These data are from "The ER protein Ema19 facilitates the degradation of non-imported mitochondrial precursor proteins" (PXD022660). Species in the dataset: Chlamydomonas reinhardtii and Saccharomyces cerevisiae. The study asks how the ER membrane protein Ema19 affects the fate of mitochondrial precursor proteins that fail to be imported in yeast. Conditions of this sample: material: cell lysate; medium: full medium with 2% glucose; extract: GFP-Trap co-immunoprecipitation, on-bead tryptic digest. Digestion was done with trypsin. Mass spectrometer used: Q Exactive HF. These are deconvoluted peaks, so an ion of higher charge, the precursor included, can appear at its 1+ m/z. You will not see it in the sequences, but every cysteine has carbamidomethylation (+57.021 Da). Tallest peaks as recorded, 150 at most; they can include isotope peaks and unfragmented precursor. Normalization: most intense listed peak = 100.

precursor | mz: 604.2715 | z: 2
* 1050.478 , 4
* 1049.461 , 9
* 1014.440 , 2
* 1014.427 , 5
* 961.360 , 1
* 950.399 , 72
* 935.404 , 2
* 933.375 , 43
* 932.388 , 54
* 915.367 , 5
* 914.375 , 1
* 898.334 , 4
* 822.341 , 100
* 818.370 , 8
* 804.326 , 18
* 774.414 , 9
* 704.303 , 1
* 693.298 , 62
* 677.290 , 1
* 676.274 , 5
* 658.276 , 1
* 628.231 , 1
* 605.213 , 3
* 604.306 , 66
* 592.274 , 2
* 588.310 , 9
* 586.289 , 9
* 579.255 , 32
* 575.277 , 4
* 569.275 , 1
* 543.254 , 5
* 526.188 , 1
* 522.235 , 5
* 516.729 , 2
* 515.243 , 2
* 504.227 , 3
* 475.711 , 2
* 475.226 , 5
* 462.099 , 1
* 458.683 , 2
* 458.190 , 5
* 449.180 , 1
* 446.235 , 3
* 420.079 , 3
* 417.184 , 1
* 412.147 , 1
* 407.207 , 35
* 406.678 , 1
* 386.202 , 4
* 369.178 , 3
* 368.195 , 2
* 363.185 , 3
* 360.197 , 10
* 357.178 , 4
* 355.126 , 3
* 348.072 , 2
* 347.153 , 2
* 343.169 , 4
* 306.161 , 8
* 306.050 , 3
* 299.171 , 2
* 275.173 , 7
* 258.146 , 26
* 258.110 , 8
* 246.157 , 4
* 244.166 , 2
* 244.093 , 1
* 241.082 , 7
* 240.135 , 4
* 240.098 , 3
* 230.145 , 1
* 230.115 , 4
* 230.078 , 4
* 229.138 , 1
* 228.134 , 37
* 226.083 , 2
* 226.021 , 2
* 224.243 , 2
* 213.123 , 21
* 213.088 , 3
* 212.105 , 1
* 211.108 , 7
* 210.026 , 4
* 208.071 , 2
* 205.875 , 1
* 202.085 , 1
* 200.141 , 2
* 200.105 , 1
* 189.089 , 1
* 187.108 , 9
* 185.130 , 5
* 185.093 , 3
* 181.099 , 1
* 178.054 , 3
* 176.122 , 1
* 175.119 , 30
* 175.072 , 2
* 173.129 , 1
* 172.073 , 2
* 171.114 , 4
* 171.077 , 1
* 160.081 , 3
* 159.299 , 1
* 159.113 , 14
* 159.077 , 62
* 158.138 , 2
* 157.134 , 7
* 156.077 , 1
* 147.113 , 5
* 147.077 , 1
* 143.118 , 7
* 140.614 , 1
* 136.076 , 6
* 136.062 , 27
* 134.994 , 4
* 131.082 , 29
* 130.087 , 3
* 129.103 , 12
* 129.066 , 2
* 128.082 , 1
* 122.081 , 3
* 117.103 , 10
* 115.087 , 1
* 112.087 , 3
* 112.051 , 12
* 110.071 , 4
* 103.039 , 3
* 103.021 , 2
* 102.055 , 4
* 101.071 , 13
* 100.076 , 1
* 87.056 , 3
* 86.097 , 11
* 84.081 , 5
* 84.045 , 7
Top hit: SAVQENGDTMR [0.99]
Mods: none | Theoretical neutral mass: 1206.5299 Da | Intensity explained: 63% | Cleavages seen: 9 of 10 | Protein match: Glutamate synthase [NADH] (GLT1, Q12680) | Taxon: Saccharomyces cerevisiae | Residues the ladder does not order: S1-A2
Ion assignments: {"84.045": "Imm-E-H2O", "87.056": "Imm-N", "101.071": "Imm-Q", "102.055": "Imm-E", "112.087": "Imm-R-NH3", "131.082": "a(2)", "143.118": "internal-AV-CO", "159.077": "b(2)", "160.081": "b(2) isotope", "171.114": "internal-AV", "172.073": "internal-NG", "175.119": "y(1)", "176.122": "y(1) isotope", "200.141": "internal-VQ-CO", "226.083": "internal-EN-H2O", "228.134": "internal-VQ", "229.138": "internal-VQ isotope", "230.115": "internal-QE-CO", "240.098": "internal-QE-H2O", "240.135": "b(3)-H2O", "244.093": "internal-EN", "258.110": "internal-QE", "258.146": "b(3)", "299.171": "internal-AVQ", "306.161": "y(2)", "347.153": "y(6)++", "357.178": "internal-VQE", "368.195": "b(4)-H2O", "369.178": "b(4)-NH3", "386.202": "b(4)", "407.207": "y(3)", "504.227": "y(4)-H2O", "515.243": "b(5)", "516.729": "y(9)-NH3++", "522.235": "y(4)", "579.255": "y(5)", "676.274": "y(6)-NH3", "693.298": "y(6)", "804.326": "y(7)-H2O", "822.341": "y(7)", "932.388": "y(8)-H2O", "933.375": "y(8)-NH3", "950.399": "y(8)", "1049.461": "y(9)"}